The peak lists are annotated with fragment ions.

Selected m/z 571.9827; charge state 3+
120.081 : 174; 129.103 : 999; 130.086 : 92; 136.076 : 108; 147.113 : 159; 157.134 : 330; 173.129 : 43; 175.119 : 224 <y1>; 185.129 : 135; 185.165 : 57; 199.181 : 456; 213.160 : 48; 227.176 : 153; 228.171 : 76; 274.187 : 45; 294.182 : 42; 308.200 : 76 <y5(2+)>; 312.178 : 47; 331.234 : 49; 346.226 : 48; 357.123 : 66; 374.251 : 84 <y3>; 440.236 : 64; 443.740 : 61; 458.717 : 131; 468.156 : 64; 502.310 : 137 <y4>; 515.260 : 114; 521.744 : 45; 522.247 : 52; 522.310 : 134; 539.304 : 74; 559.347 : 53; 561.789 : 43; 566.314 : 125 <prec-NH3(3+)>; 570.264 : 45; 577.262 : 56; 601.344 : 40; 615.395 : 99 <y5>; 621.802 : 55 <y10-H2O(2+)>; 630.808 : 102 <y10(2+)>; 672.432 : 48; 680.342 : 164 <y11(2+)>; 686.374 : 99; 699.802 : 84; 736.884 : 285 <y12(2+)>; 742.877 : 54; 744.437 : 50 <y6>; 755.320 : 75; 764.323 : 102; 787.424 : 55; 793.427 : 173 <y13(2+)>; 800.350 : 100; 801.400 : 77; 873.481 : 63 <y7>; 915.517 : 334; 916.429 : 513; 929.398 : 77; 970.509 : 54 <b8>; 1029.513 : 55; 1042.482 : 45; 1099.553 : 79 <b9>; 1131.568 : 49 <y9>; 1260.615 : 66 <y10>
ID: KLLVEEEEELQAKR (99%)
Modified residues: none
Monoisotopic mass: 1712.9309 Da
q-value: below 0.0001
Precursor neutral mass: 1712.926 Da
Residues whose order the peaks leave open: A12-K13

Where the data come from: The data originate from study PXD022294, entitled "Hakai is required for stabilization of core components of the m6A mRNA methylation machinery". The specimen is from Drosophila melanogaster. The sample: strain: S2R+; material: cells; genotype: control knockdown (lacZ dsRNA). enzyme=trypsin. Recorded with HCD fragmentation (instrument: Q Exactive Plus).